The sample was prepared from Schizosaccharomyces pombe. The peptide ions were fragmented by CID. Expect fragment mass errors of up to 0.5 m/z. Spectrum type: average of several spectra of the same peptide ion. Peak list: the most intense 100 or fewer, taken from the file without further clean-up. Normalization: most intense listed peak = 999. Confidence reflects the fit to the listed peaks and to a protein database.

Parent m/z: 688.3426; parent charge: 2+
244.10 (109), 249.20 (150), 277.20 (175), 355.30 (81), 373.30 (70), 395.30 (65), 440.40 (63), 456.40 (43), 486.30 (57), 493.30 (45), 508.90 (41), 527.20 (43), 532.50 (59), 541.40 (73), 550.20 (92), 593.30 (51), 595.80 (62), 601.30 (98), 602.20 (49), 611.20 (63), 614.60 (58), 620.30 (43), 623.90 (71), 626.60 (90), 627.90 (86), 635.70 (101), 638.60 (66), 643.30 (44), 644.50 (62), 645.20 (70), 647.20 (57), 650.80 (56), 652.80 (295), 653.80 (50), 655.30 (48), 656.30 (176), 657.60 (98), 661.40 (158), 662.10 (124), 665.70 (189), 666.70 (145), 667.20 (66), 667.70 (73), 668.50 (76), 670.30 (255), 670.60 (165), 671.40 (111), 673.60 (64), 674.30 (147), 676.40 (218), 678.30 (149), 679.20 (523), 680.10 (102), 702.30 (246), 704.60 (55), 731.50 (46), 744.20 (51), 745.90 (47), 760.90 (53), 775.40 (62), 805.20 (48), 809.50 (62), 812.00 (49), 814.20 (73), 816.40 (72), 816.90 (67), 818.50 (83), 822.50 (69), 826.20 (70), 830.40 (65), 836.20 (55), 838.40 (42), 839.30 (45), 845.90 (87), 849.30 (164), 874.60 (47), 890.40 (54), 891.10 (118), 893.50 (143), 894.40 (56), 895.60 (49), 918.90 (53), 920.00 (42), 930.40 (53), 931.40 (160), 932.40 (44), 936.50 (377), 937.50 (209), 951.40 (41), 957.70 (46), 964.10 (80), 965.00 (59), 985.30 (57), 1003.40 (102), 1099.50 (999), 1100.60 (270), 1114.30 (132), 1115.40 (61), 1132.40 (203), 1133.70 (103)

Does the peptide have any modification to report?
No modification to report.

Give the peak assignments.
y(2) 244.10
y(3) 373.30
y(4) 486.30
y(5) 601.30
y(6) 702.30
y(7) 849.30
y(8) 936.50
y(9) 1099.50
y(9)^2+ 550.20
b(2) 277.20
b(4) 527.20
b(5) 674.30
b(6) 775.40
b(7) 890.40
b(8) 1003.40
b(9) 1132.40
b(5)-H2O 656.30
a(2) 249.20
parent-H2O^2+ 679.20
y(5) iso1 602.20
y(8) iso1 937.50
y(9) iso1 1100.60

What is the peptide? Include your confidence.
* YLYSFTDLEPK [near certain]

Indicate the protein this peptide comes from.
Ankyrin repeat-containing protein P1E11.10 (SPCP1E11.10, Q9UU77), residues 120 to 130.

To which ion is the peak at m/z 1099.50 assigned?
m/z 1099.50 is assigned as y(9), that is, the last 9 residues (YSFTDLEPK), charge 1+.

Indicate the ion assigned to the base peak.
m/z 1099.50 represents y(9), namely the last 9 residues (YSFTDLEPK), charge 1+.